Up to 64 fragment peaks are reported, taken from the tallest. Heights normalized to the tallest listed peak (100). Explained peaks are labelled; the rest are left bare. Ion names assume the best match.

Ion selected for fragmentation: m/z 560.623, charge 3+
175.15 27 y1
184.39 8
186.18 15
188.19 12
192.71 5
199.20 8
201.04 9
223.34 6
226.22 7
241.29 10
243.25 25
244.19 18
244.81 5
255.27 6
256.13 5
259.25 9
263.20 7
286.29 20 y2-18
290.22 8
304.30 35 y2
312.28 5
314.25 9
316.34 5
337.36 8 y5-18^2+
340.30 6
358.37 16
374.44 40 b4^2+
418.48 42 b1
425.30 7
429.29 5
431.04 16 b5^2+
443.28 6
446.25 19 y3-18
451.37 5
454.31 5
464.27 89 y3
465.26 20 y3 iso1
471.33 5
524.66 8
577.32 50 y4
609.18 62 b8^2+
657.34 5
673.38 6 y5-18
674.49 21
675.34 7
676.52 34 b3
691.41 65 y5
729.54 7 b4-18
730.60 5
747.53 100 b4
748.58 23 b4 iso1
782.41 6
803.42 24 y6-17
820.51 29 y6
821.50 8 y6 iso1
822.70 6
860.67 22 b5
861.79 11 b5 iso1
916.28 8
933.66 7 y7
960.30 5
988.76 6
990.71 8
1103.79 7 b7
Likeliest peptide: (itraq8)-LEEALENLC(cam)ER, probability 0.99
Mods: an iTRAQ 8-plex tag on the N-terminus and carbamidomethylation on C9; Molecular formula: C63[13C]7H118N19[15N]O25S; Calculated monoisotopic mass: 1678.8503 Da; Bonds covered: 9 of 10; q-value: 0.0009; Protein: Canopy 4 homolog (Zebrafish) (Cnpy4, B1WC84); Location: 92-102; Measured neutral mass: 1678.847 Da

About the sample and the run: The sample derives from Rattus rattus. Experimental condition: material: INS-1E insulinoma cells; strain: INS-1E. Enzyme used for proteolysis: trypsin. Fragmentation: CID; instrument: LTQ Orbitrap Velos. Fragment tolerance: 0.5 m/z.